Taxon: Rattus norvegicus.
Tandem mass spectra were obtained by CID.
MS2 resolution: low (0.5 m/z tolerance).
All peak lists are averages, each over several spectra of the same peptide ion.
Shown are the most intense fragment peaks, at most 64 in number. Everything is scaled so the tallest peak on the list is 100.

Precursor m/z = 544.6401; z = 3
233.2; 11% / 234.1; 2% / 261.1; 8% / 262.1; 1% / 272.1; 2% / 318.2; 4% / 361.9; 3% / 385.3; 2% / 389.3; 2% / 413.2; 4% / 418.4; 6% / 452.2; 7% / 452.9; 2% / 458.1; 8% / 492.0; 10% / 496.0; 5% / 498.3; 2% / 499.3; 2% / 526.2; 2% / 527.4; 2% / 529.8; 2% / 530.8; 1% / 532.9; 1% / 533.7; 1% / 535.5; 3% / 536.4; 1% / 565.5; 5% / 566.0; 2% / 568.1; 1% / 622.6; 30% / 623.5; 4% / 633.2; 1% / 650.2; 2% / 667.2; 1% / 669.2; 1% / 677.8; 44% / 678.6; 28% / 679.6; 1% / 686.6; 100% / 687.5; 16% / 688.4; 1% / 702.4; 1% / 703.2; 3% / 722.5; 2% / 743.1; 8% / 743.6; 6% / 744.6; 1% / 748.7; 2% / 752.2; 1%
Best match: FLQNFFISHLLPR, probability 0.99
Theoretical neutral mass: 1630.8984 Da
Share of listed intensity explained: 67%
Bond coverage: 11 of 12
Protein match: 11-beta-hydroxysteroid dehydrogenase type 2 (Hsd11b2, P50233)
Location: 362-374
Organism: Rattus norvegicus
Residues whose order the peaks leave open: P12-R13
Peak identities:
233.2; 11% = a2 / 234.1; 2% = unassigned / 261.1; 8% = b2 / 262.1; 1% = unassigned / 272.1; 2% = y2 / 318.2; 4% = y5²⁺ / 361.9; 3% = y6²⁺ / 385.3; 2% = y3 / 389.3; 2% = unassigned / 413.2; 4% = unassigned / 418.4; 6% = y7²⁺ / 452.2; 7% = unassigned / 452.9; 2% = unassigned / 458.1; 8% = unassigned / 492.0; 10% = y8²⁺ / 496.0; 5% = unassigned / 498.3; 2% = y4 / 499.3; 2% = unassigned / 526.2; 2% = unassigned / 527.4; 2% = unassigned / 529.8; 2% = unassigned / 530.8; 1% = unassigned / 532.9; 1% = unassigned / 533.7; 1% = unassigned / 535.5; 3% = unassigned / 536.4; 1% = unassigned / 565.5; 5% = y9²⁺ / 566.0; 2% = unassigned / 568.1; 1% = unassigned / 622.6; 30% = y10²⁺ / 623.5; 4% = unassigned / 633.2; 1% = unassigned / 650.2; 2% = unassigned / 667.2; 1% = unassigned / 669.2; 1% = unassigned / 677.8; 44% = y11-H2O²⁺ or y11-NH3²⁺ / 678.6; 28% = unassigned / 679.6; 1% = unassigned / 686.6; 100% = y11²⁺ / 687.5; 16% = unassigned / 688.4; 1% = unassigned / 702.4; 1% = unassigned / 703.2; 3% = unassigned / 722.5; 2% = y6 / 743.1; 8% = y12²⁺ / 743.6; 6% = unassigned / 744.6; 1% = unassigned / 748.7; 2% = unassigned / 752.2; 1% = unassigned